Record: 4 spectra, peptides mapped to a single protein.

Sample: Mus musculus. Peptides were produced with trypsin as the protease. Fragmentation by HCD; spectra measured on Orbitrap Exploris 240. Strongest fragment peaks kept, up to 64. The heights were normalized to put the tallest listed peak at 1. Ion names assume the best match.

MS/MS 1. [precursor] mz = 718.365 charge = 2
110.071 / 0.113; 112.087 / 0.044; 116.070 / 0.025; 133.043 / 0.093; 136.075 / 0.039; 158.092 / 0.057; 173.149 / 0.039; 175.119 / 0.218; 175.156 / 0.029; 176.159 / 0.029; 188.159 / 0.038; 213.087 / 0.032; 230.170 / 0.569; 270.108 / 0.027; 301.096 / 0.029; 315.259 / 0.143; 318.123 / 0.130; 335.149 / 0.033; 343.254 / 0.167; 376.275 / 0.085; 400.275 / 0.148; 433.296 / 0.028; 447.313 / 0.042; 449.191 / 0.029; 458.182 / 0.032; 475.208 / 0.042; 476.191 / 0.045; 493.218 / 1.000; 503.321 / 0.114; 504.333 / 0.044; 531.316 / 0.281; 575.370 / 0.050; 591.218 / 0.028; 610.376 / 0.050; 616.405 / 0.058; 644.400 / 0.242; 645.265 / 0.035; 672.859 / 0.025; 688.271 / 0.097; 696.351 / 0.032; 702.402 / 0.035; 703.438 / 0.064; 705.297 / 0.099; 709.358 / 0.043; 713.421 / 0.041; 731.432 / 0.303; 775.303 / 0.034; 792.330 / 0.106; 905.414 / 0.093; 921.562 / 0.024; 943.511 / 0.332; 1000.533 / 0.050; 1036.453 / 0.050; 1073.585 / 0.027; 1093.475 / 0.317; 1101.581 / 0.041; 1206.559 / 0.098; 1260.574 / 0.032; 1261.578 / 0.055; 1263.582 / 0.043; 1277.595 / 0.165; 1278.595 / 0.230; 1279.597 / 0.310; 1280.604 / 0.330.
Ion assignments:
ion	m/z
y1 +R	175.119
y2 +C(cam)	335.149
y4 +GT	493.218
y6 +PD	705.297
y7 +S	792.330
y8 +L	905.414
y9 +M	1036.453
y10 +G	1093.475
b1 +(tmt)-L	343.254
b2 +G	400.275
b3 +M	531.316
b4 +L	644.400
b5 +S	731.432
b7 +PD	943.511
b8 +G	1000.533
b9 +T	1101.581
y1-17	158.092
y2-17	318.123
y4-18	475.208
y4-17	476.191
y5-17	591.218
y6-17	688.271
y7-17	775.303
b5-18	713.421
a1	315.259
a3	503.321
a4	616.405
a5	703.438
a9	1073.585
prec-18^2	709.358
internal PD	213.087
internal PDG	270.108
imm(R-17)	112.087
imm(C(cam))	133.043
whole tag	230.170
Best hit: (tmt)-LGMLSPDGTC(cam)R - very strong, 99%

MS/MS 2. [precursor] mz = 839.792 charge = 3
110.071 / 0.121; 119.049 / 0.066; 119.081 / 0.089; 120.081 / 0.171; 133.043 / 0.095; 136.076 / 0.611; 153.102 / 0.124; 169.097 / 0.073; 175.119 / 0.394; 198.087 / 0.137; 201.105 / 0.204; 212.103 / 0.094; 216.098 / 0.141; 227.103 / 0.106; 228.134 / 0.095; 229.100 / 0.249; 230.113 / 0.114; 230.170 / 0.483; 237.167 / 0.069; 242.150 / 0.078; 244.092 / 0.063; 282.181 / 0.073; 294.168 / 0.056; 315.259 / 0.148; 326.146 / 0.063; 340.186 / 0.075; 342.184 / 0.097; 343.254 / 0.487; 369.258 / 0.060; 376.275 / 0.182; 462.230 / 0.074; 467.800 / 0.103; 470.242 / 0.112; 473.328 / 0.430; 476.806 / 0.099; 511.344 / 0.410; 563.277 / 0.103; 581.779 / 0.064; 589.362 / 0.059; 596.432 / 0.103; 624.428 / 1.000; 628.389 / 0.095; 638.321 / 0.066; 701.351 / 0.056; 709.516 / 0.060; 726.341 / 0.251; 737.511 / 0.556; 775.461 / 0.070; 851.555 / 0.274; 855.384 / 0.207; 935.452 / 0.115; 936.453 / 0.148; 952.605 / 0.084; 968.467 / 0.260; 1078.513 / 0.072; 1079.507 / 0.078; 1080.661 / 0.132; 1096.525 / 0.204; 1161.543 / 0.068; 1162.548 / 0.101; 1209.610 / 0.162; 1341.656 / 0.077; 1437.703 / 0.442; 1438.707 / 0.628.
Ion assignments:
ion	m/z
y1 +R	175.119
y4 +ATD	462.230
y5 +T	563.277
y6 +Y	726.341
y7 +E	855.384
y8 +L	968.467
y9 +Q	1096.525
y10 +L	1209.610
y12 +PM	1437.703
b1 +(tmt)-I	343.254
b3 +PA	511.344
b4 +L	624.428
b5 +L	737.511
b6 +N	851.555
b7 +T	952.605
b8 +Q	1080.661
y9-18	1078.513
y9-17	1079.507
a1	315.259
a4	596.432
a5	709.516
internal PA	169.097
internal NT-18	198.087
internal PM-28	201.105
internal TQ-18	212.103
internal NT	216.098
internal LN	228.134
internal PM	229.100
internal TQ	230.113
internal LQ	242.150
internal PAL	282.181
internal PML	342.184
internal QPML	470.242
imm(Y)	136.076
whole tag	230.170
y12 iso1	1438.707
Best hit: (tmt)-IPALLNTQPMLQLEYTATDR - very strong, 99%

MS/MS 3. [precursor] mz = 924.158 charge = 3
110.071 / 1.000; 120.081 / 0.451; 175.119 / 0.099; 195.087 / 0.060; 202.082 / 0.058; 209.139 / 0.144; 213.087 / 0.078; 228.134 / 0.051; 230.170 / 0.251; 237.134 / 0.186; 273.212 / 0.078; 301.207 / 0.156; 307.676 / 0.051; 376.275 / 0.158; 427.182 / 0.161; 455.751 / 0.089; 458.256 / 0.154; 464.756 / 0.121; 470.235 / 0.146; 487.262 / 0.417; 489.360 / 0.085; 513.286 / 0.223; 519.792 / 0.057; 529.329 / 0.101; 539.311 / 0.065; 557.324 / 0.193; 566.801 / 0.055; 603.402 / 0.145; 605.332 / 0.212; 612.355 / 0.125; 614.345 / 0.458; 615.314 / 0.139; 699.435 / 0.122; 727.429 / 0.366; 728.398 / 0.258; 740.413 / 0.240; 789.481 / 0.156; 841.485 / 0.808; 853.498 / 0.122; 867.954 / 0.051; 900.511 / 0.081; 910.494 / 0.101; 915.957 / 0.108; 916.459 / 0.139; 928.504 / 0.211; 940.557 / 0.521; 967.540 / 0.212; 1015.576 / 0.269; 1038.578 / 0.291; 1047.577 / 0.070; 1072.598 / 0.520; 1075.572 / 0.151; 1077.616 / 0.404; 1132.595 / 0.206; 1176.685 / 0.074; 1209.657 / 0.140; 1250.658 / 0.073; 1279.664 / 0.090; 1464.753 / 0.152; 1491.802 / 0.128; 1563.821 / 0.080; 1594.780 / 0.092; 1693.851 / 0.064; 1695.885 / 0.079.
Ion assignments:
ion	m/z
y1 +R	175.119
y4 +PNT	487.262
y6 +LQ	728.398
y8 +VI	940.557
y9 +H	1077.616
y9^2	539.311
y10 +V	1176.685
y14	1491.802
y16 +GF	1695.885
b3 +(tmt)-GGN	458.256
b4 +V	557.324
b5 +G	614.345
b6 +I	727.429
b8 +NS	928.504
b9 +F	1075.572
b10 +G	1132.595
b11 +F	1279.664
b15	1594.780
b16 +V	1693.851
b17^2 +H	915.957
y4-17	470.235
b8-18	910.494
a4	529.329
a6	699.435
a8	900.511
a9	1047.577
internal NS	202.082
internal VH-28	209.139
internal IN	228.134
internal VH	237.134
imm(H)	110.071
imm(F)	120.081
whole tag	230.170
b17^2 iso1	916.459
Best hit: (tmt)-GGNVGINSFGFGGSNVHVILQPNTR - very strong, 99%

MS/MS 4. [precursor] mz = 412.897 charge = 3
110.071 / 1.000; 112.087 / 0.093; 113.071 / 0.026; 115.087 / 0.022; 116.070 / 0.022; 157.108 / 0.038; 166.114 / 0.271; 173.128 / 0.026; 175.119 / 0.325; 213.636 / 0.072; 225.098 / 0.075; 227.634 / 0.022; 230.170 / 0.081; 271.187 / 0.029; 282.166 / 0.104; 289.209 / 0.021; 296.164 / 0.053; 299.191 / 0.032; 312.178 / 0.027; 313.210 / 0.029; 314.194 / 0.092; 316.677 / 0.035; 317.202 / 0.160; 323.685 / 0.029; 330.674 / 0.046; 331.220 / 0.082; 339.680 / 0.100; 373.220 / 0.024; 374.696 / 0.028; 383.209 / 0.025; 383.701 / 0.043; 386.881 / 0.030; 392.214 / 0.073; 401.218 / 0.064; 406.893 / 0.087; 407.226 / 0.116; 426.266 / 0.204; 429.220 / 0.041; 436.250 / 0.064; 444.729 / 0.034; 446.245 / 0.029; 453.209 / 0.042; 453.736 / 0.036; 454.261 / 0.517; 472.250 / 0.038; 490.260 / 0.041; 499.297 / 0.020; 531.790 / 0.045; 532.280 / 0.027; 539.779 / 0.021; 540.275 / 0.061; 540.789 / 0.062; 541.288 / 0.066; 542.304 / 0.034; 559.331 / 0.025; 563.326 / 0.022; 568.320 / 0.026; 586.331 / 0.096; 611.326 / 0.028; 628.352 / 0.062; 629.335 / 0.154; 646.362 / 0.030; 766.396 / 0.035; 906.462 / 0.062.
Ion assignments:
ion	m/z
y1 +R	175.119
y2 +R	331.220
y2^2	166.114
y3 +D	446.245
y4 +L	559.331
y5 +S	646.362
y5^2	323.685
y6^2 +H	392.214
b1 +(tmt)-S	317.202
b2 +H	454.261
b2^2	227.634
b3^2 +H	296.164
b4^2 +S	339.680
b6 +LD	906.462
b6^2	453.736
b7^2 +R	531.790
y1-18	157.108
y2-18	313.210
y2-17	314.194
y3-17	429.220
y4-17	542.304
y5-18	628.352
y5-17	629.335
y6-17	766.396
y6-18^2	383.209
y6-17^2	383.701
b2-18	436.250
b4-18^2	330.674
b6-18^2	444.729
a1	289.209
a2	426.266
a3	563.326
prec-18^3	406.893
internal HS	225.098
internal HSLD	453.209
internal SLDR	472.250
imm(H)	110.071
imm(R-17)	112.087
whole tag	230.170
prec-18^3 iso1	407.226
Best hit: (tmt)-SHHSLDRR - very strong, 99%

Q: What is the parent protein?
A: Fatty acid synthase (Fasn, P19096).